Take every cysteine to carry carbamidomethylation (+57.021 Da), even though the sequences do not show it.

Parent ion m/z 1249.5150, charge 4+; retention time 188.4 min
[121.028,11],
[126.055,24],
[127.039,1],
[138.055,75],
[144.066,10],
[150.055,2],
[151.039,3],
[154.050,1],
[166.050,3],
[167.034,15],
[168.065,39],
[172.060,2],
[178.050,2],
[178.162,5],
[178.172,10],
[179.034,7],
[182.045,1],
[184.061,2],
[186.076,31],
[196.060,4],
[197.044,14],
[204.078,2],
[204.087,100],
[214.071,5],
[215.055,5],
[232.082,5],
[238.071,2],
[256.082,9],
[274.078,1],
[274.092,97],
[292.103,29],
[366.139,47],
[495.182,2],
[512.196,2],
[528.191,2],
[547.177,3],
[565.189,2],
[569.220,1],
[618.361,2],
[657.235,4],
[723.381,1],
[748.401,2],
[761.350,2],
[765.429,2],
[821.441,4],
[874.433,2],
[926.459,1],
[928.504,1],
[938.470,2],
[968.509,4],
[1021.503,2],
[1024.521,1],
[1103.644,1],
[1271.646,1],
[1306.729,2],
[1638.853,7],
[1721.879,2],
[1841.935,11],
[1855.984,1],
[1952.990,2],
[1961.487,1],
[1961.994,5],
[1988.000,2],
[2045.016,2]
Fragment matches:
| m/z | ion |
|---|---|
| 618.361 | y5 |
| 765.429 | y6 +F |
| 761.350 | b7 |
| 874.433 | b8 +I |
| 1021.503 | b9 +F |
| 748.401 | y6-NH3 |
| 138.055 | oxonium HexNAc fragment |
| 144.066 | oxonium HexNAc fragment |
| 168.065 | oxonium HexNAc-2H2O |
| 186.076 | oxonium HexNAc-H2O |
| 204.087 | oxonium HexNAc |
| 274.092 | oxonium NeuAc-H2O |
| 292.103 | oxonium NeuAc |
| 366.139 | oxonium HexHexNAc |
| 512.196 | oxonium HexHexNAcFuc |
| 528.191 | oxonium Hex2HexNAc |
| 657.235 | oxonium HexHexNAcNeuAc |
| 1638.853 | Y0 |
| 1841.935 | Y1 |
| 1988.000 | Y1+Fuc |
| 2045.016 | Y2 |
Sequence: MTQESALIFPFLNK with an N-glycan of about 3356 Da, composition not settled
Conf.: 0.90

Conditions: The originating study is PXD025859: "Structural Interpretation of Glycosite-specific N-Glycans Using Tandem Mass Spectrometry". Conditions of this sample: organism: Mus musculus; material: brain; treatment: untreated; extract: C18 desalting, MAX then HILIC glycopeptide enrichment. The protease used was trypsin. Mass spectrometer Orbitrap Fusion Lumos, fragmentation HCD.